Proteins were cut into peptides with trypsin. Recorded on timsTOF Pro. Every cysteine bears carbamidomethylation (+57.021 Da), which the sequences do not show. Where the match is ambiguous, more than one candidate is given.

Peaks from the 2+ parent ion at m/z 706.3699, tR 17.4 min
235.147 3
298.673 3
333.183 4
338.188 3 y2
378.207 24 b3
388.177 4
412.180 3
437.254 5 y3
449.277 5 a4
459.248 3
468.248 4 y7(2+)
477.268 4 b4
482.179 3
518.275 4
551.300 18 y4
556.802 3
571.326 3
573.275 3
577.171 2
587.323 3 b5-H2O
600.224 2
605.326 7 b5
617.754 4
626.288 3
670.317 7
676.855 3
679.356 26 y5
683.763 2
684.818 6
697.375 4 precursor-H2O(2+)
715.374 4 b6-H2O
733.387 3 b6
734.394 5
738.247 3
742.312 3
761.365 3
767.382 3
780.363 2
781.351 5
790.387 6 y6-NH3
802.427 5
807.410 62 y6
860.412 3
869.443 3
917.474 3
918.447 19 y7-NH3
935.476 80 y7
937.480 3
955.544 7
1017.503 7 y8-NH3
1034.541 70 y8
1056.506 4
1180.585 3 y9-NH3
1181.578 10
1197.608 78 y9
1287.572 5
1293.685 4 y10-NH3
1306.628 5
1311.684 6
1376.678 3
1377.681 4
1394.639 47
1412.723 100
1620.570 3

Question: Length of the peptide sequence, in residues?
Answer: 11 residues in total.

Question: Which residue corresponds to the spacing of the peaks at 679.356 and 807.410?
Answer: Delta = 128.054; match: glutamine (Q) (residue mass 128.059).

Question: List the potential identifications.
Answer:
* TLYVQQQNVYR - very high

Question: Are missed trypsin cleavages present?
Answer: None.

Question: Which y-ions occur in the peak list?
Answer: y2, y3, y4, y5, y6, y7, y8 and y9.

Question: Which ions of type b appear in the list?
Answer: b3, b4, b5 and b6.

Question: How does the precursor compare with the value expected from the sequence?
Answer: m/z (calc) = 706.3701; error = -0.2 ppm.